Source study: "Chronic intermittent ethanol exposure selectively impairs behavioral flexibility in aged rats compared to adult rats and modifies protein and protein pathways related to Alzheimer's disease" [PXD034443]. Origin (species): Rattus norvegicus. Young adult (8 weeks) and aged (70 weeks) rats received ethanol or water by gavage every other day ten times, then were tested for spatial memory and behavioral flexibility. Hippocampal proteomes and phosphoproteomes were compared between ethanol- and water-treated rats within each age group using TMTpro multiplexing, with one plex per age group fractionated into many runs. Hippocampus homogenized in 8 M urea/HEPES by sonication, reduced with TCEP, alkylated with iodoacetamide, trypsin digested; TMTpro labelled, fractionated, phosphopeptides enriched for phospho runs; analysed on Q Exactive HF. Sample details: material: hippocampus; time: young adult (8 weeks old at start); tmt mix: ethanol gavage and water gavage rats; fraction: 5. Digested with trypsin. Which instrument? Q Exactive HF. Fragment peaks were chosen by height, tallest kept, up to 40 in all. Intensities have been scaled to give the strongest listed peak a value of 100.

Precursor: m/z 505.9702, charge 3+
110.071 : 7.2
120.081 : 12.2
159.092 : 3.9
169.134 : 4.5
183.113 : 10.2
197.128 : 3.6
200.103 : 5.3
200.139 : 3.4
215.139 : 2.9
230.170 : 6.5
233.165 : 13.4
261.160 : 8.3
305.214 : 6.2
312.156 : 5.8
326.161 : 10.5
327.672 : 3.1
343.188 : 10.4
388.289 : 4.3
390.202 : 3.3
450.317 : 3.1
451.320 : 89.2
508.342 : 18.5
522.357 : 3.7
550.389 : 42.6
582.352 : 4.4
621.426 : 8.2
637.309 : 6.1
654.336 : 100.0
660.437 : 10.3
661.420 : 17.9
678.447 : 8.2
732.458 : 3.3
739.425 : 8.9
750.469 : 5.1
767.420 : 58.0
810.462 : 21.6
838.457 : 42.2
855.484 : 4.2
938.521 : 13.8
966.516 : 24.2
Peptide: WRPVDLAQVK[+304.2071]
Confidence in the match: confident
Formula: C64[13C]7H115N17[15N]2O17
Error: -0.4 ppm
Share of listed intensity explained: 81%
Backbone bonds with an ion: 6 of 9
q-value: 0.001
Labelled peaks:
110.071 : 7.2 n/a
120.081 : 12.2 n/a
159.092 : 3.9 immonium W
169.134 : 4.5 int(PV-CO)
183.113 : 10.2 n/a
197.128 : 3.6 int(PV)
200.103 : 5.3 int(AQ)
200.139 : 3.4 n/a
215.139 : 2.9 n/a
230.170 : 6.5 n/a
233.165 : 13.4 n/a
261.160 : 8.3 n/a
305.214 : 6.2 cleaved tag
312.156 : 5.8 int(PVD)
326.161 : 10.5 b2-NH3
327.672 : 3.1 b5++
343.188 : 10.4 b2
388.289 : 4.3 n/a
390.202 : 3.3 n/a
450.317 : 3.1 n/a
451.320 : 89.2 y1
508.342 : 18.5 n/a
522.357 : 3.7 n/a
550.389 : 42.6 y2
582.352 : 4.4 n/a
621.426 : 8.2 n/a
637.309 : 6.1 b5-NH3
654.336 : 100.0 b5
660.437 : 10.3 y3-H2O
661.420 : 17.9 y3-NH3
678.447 : 8.2 y3
732.458 : 3.3 y4-NH3
739.425 : 8.9 a6
750.469 : 5.1 n/a
767.420 : 58.0 b6
810.462 : 21.6 a7
838.457 : 42.2 b7
855.484 : 4.2 n/a
938.521 : 13.8 a8
966.516 : 24.2 b8